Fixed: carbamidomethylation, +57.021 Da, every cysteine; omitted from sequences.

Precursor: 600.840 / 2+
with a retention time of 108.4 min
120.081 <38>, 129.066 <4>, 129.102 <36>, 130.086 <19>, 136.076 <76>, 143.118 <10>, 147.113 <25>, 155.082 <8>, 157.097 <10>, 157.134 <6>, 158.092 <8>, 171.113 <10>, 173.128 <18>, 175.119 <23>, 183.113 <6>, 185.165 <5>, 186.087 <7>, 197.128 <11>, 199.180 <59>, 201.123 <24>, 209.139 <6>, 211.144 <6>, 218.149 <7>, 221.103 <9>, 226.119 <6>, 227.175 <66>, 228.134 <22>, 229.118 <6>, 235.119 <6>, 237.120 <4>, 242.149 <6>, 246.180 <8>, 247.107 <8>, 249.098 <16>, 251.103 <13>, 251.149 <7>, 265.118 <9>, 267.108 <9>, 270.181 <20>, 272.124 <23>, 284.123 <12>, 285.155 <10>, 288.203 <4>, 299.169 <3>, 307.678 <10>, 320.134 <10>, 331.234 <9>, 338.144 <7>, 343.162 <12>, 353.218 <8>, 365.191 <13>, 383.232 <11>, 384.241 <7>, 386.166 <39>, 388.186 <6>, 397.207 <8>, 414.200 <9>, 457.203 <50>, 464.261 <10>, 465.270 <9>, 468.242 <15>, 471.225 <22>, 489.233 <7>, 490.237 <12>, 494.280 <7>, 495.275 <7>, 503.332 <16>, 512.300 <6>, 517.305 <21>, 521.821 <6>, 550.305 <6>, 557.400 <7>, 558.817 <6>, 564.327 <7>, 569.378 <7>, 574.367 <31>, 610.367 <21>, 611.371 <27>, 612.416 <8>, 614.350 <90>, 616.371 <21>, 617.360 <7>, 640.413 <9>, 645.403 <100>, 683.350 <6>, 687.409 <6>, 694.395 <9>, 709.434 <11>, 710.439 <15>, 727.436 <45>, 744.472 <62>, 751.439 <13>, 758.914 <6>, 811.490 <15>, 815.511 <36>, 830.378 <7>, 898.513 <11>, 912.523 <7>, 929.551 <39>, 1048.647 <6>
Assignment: (+43.01)-DINAVAASLRK
Estimated confidence: probable
Modified residues: carbamylation on the N-terminus; Chemical formula: C50H89N17O17; Monoisotopic mass: 1199.6622 Da; From protein: eIF5-mimic protein 2 (BZW1, Q7L1Q6); Stretches of unproven order: S8-R10
Interpreted peaks: {"129.102": "y1-18", "130.086": "y1-17", "147.113": "y1", "242.149": "internal-AVA", "272.124": "b2", "285.155": "internal-NAV", "299.169": "internal-INA", "386.166": "b3", "457.203": "b4", "503.332": "y4", "521.821": "y10^2", "574.367": "y5", "645.403": "y6", "744.472": "y7", "815.511": "y8", "912.523": "y9-17", "929.551": "y9"}

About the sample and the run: Sample organism: Homo sapiens. Experimental condition: run type: fraction series; strain: HEK293; material: cells; dose: 250 µg peptide; fraction: 06. The enzyme used for digestion was trypsin. MS/MS fragmentation: HCD.